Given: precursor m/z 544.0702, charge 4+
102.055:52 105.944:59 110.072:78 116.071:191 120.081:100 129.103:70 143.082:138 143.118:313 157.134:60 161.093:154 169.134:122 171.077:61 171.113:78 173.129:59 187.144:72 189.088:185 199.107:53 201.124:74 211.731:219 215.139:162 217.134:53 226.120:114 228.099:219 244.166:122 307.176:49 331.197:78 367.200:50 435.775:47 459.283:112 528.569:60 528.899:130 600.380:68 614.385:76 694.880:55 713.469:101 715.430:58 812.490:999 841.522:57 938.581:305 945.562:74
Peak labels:
immonium E	102.055
y1-18	129.103
y3^2	187.144
b13^2	694.880
Putative IDs:
1. VIYSIKGNAQLNSEIAVLLK - 50%
Precursor neutral mass: 2172.252 Da

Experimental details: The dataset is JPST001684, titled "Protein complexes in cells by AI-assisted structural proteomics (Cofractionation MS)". Material from Bacillus subtilis subsp. subtilis str. 168 was analysed. Recorded for this sample: strain: 168. Protease used: trypsin. Instrument for these spectra: Q Exactive.